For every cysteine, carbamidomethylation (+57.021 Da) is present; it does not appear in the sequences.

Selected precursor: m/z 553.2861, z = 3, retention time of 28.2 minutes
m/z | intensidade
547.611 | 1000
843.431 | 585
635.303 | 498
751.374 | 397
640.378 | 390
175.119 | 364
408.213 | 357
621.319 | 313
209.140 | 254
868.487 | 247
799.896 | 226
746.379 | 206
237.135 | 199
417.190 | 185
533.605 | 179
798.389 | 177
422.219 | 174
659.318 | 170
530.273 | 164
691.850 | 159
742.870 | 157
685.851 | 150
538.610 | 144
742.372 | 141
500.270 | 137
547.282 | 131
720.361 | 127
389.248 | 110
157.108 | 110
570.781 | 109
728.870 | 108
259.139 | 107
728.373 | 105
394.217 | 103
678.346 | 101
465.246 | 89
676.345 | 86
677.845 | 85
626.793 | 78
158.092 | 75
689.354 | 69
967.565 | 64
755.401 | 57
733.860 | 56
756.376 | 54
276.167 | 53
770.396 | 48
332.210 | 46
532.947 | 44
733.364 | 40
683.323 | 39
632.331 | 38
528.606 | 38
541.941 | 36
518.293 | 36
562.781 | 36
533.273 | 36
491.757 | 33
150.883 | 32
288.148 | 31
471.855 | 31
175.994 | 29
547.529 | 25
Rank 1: RMELERPGGNEITR
Probability correct: 0.99
Not ruled out: none found
Modifications: none
Formula: C67H116N24O23S
Monoisotopic mass: 1656.8366 Da
Error: -0.1 ppm
Matched intensity: 66%
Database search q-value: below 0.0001
Source protein: Fibrinogen alpha chain (FGA, P02671)
Precursor neutral mass: 1656.836 Da
Termini: one end was not made by the enzyme
Order not fixed by the main ion series: none
Marked peaks: y1-H2O at 157.108 | y1-NH3 at 158.092 | y1 at 175.119 | y2-NH3 at 259.139 | y2 at 276.167 | b2 at 288.148 | y3 at 389.248 | b6++ at 408.213 | b3 at 417.190 | y8++ at 422.219 | y9-NH3++ at 491.757 | y9++ at 500.270 | y4 at 518.293 | b4 at 530.273 | prec-H2O+++ at 547.282 | prec-NH3+++ at 547.611 | b10++ at 570.781 | b11-NH3++ at 626.793 | y5 at 632.331 | b11++ at 635.303 | b5 at 659.318 | y12++ at 685.851 | y6 at 689.354 | b12++ at 691.850 | y7-H2O at 728.373 | b13-H2O++ at 733.364 | b13-NH3++ at 733.860 | b13++ at 742.372 | b13++ M+1 at 742.870 | y7 at 746.379 | y13++ at 751.374 | b6-NH3 at 798.389 | y8 at 843.431

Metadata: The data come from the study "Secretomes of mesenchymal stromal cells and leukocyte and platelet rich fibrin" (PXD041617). The sample material stems from Homo sapiens. Sample conditions: material: L-PRF conditioned medium; extract: conditioned medium, 3 kDa ultrafiltration. Proteolysis: trypsin. Mass spectrometer: LTQ Orbitrap Elite. Fragmentation method: HCD.